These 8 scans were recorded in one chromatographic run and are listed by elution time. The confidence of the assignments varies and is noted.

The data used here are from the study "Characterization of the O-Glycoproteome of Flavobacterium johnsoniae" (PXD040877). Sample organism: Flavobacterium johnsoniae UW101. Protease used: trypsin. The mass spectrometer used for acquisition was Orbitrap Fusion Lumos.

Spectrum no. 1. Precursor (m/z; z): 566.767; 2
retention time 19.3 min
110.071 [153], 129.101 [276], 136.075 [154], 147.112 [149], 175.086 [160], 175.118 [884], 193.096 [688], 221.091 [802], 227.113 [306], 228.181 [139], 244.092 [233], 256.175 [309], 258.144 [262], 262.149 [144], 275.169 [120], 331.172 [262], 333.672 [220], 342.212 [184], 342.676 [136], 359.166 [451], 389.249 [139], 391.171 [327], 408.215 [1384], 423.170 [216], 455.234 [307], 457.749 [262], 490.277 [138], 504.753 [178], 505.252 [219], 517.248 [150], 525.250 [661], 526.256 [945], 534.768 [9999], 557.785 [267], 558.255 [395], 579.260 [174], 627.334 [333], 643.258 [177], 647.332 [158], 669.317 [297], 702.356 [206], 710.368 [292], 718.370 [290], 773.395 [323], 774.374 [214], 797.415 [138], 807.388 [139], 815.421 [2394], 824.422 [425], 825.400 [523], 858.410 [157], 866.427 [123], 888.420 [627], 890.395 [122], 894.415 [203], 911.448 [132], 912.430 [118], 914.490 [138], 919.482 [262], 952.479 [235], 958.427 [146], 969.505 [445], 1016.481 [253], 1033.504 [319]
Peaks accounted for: 175.118 -> y1; 490.277 -> y3; 627.334 -> y4; 774.374 -> y5; 359.166 -> b3; 643.258 -> b5; 423.170 -> b6²⁺; 958.427 -> b7; 710.368 -> y5-CH4SO; 825.400 -> y6-CH4SO; 227.113 -> b2-NH3; 579.260 -> b5-CH4SO; 894.415 -> b7-CH4SO; 331.172 -> a3; 534.768 -> parent-CH4SO²⁺; 558.255 -> parent-NH3²⁺; 110.071 -> H immonium
Candidate: SRDM(ox)HW(ox)LR
Probability: 0.40
Neutral mass: 1131.519 Da

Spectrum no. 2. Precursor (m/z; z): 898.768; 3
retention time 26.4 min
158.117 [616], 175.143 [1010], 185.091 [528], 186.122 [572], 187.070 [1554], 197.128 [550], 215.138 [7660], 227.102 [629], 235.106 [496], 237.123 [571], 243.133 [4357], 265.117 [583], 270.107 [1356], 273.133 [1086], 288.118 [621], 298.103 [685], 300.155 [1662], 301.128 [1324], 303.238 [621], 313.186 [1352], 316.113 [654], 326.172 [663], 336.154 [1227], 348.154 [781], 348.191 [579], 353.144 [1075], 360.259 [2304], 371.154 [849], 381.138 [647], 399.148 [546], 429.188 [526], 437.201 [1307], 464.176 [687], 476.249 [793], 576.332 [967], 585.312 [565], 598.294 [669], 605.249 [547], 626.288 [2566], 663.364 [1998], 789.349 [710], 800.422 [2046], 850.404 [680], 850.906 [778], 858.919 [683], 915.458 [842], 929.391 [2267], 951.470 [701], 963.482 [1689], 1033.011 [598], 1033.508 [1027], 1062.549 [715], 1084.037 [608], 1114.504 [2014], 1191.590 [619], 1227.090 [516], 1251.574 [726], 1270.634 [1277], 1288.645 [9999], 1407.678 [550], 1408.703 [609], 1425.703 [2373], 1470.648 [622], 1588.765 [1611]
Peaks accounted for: 175.143 -> y1; 303.238 -> y2; 360.259 -> y3; 576.332 -> y5; 663.364 -> y6; 800.422 -> y7; 963.482 -> y8; 1062.549 -> y9; 1191.590 -> y10; 1288.645 -> y11; 1425.703 -> y12; 1588.765 -> y13; 858.919 -> y14²⁺; 915.458 -> y15²⁺; 243.133 -> b2; 300.155 -> b3; 158.117 -> y1-NH3; 1270.634 -> y11-H2O; 1407.678 -> y12-H2O; 850.404 -> y14-NH3²⁺; 1251.574 -> b11-H2O; 215.138 -> a2; 186.122 -> internal GK; 187.070 -> internal EG; 227.102 -> internal PE; 235.106 -> internal YA; 237.123 -> internal TY-CO; 265.117 -> internal TY; 270.107 -> internal GET-H2O; 273.133 -> internal YH-CO; 288.118 -> internal GET; 298.103 -> internal EGE-H2O; 301.128 -> internal YH; 313.186 -> internal AIQ; 316.113 -> internal EGE; 326.172 -> internal PEV; 336.154 -> internal TYA; 348.191 -> internal YAI; 429.188 -> internal QYH; 437.201 -> internal TTYA; 476.249 -> internal YAIQ; 626.288 -> internal PEVYH; 850.906 -> y14-NH3²⁺+i
Candidate: IEGETTYAIQYHPEVYHSTDGKK(me2)
Probability: 0.80
Lower-ranked matches: IEGETTYAIQYHPEVYHSTDGK(me2)K (0.10)
The site of the modification is ambiguous.
Neutral mass: 2693.282 Da

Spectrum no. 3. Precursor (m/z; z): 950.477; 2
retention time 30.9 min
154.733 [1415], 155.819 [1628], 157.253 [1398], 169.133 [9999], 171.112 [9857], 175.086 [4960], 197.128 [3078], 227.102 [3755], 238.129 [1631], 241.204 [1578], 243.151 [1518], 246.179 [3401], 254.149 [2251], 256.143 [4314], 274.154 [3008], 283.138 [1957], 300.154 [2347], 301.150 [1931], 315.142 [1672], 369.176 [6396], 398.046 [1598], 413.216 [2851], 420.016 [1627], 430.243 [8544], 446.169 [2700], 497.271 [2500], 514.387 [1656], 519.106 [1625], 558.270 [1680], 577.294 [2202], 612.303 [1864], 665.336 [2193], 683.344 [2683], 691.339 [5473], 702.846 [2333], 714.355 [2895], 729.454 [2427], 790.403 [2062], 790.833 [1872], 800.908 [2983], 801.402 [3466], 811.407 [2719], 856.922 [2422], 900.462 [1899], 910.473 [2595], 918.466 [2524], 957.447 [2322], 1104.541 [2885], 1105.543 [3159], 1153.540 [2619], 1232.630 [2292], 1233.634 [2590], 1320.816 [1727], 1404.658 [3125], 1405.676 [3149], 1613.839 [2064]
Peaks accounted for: 246.179 -> y2; 577.294 -> y4; 691.339 -> y5; 790.403 -> y6; 918.466 -> y7; 1104.541 -> y8; 1232.630 -> y9; 702.846 -> y11²⁺; 800.908 -> y13²⁺; 171.112 -> b2; 300.154 -> b3; 430.243 -> y3-H2O; 900.462 -> y7-H2O; 665.336 -> y10-H2O²⁺; 856.922 -> y14-NH3²⁺; 254.149 -> internal PVG; 301.150 -> internal GDK; 369.176 -> internal PVGD; 497.271 -> internal PVGDK; 683.344 -> internal PVGDKW; 1105.543 -> y8+i; 1233.634 -> y9+i
Candidate: VAEPVGDKWQVNEW(ox)VK
Probability: 0.75
Neutral mass: 1898.939 Da

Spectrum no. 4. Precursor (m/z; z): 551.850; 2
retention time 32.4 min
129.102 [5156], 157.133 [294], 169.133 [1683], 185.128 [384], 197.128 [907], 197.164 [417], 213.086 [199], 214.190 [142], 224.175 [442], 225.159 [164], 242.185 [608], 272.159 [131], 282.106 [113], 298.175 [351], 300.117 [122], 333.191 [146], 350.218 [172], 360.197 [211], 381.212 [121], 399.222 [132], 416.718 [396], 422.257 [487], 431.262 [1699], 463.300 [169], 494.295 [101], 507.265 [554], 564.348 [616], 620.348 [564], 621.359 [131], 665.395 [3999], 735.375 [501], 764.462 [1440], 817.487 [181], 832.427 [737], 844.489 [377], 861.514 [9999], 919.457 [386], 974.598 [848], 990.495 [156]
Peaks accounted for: 350.218 -> y2; 463.300 -> y3; 564.348 -> y4; 665.395 -> y5; 764.462 -> y6; 861.514 -> y7; 431.262 -> y7²⁺; 974.598 -> y8; 242.185 -> b2; 333.191 -> y2-NH3; 844.489 -> y7-NH3; 422.257 -> y7-H2O²⁺; 224.175 -> b2-H2O; 225.159 -> b2-NH3; 214.190 -> a2; 169.133 -> internal PV-CO; 197.128 -> internal PV; 298.175 -> internal PVT; 399.222 -> internal PVTT
Candidate: KLPVTTLFR(me2)
Probability: 0.90
Modifications: dimethylation on R9
Chemical formula: C53H91N13O12
Neutral mass: 1101.685 Da

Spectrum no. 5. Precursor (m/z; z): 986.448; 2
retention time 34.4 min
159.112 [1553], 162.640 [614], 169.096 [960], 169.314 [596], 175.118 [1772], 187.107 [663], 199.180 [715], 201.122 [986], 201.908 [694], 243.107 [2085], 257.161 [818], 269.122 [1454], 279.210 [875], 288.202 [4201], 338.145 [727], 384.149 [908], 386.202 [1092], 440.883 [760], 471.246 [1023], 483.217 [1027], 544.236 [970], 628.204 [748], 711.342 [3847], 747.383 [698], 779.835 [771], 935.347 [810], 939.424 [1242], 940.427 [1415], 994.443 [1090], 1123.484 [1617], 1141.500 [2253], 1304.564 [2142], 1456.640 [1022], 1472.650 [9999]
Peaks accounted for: 175.118 -> y1; 711.342 -> y5; 939.424 -> y7; 1141.500 -> y8; 1304.564 -> y9; 1472.650 -> y11; 187.107 -> b2; 1123.484 -> y8-H2O; 169.096 -> b2-H2O; 483.217 -> b6-NH3; 159.112 -> a2; 243.107 -> internal ANG; 940.427 -> y7+i
Candidate: SVANGAPAYW(ox)NNPYFER
Probability: 0.40
Neutral mass: 1970.881 Da

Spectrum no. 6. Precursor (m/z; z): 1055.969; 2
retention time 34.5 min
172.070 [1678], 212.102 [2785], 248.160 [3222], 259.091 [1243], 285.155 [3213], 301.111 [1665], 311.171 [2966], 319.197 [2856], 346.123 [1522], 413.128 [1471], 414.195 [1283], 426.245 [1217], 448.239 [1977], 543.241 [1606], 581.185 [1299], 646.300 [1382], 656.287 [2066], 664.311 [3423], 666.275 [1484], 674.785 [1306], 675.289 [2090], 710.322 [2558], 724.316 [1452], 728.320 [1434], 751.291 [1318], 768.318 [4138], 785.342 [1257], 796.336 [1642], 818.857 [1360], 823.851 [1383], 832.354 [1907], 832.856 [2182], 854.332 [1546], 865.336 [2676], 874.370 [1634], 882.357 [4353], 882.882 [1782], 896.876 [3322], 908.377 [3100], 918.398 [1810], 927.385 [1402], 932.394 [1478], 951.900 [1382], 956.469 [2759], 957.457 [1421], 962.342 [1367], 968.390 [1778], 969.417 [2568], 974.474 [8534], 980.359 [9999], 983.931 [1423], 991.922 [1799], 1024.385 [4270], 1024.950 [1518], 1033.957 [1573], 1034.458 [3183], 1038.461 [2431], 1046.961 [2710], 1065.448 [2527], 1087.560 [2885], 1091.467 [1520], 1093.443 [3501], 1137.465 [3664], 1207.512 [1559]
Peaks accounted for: 248.160 -> y2; 319.197 -> y3; 448.239 -> y4; 664.311 -> y6; 974.474 -> y9; 1087.560 -> y10; 728.320 -> y13²⁺; 285.155 -> b3; 414.195 -> b4; 543.241 -> b5; 1024.385 -> b9; 1137.465 -> b10; 646.300 -> y6-H2O; 956.469 -> y9-H2O; 957.457 -> y9-NH3; 1046.961 -> parent-H2O²⁺; 301.111 -> internal GNE; 311.171 -> internal PNV; 346.123 -> internal SEE; 656.287 -> internal PNVSEE
Candidate: LGNEELTNDIPNVSEEATK, carrying a calcium ion in place of two protons (+37.947 Da) at an undetermined site
Probability: 0.90
Neutral mass: 2109.923 Da

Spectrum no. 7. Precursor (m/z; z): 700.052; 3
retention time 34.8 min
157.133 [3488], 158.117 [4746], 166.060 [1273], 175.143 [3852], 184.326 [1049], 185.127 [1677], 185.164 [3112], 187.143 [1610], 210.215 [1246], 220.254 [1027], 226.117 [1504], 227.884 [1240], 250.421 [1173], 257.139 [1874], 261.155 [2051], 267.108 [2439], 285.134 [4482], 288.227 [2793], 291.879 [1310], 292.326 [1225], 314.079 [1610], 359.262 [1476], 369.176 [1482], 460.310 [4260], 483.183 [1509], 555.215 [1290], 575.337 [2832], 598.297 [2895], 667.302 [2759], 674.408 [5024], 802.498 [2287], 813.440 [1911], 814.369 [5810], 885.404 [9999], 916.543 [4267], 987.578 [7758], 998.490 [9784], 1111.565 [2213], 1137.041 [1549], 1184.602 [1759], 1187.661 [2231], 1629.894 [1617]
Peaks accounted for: no ion series assigned
Candidate: no reliable match
Neutral mass: 2097.134 Da

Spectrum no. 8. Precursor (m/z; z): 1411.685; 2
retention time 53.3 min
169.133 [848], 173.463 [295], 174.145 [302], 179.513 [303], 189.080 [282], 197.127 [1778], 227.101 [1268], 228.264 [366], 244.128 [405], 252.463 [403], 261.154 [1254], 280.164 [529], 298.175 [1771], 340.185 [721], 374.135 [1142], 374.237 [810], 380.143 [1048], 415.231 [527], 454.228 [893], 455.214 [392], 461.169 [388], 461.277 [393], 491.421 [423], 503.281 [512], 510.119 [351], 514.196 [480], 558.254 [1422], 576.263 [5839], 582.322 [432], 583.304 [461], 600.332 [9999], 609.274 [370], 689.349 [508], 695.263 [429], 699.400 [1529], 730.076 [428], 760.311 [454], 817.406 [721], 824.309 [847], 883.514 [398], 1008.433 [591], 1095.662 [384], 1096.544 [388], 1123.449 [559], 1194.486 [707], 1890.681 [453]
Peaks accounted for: 261.154 -> y2; 374.237 -> y3; 503.281 -> y4; 600.332 -> y5; 699.400 -> y6; 883.514 -> y8; 197.127 -> b2; 298.175 -> b3; 576.263 -> b5; 689.349 -> b6; 817.406 -> b7; 244.128 -> y2-NH3; 582.322 -> y5-H2O; 583.304 -> y5-NH3; 280.164 -> b3-H2O; 558.254 -> b5-H2O; 169.133 -> a2; 227.101 -> internal PE; 340.185 -> internal PEL; 374.135 -> internal PEM(ox); 380.143 -> internal TYD; 454.228 -> internal DLQP; 461.169 -> internal PEM(ox)S; 695.263 -> internal PEM(ox)SAY
Candidate: (+26)-VATYDLQPEM(ox)SAYELADALVPELNK
Probability: 0.40
Neutral mass: 2821.355 Da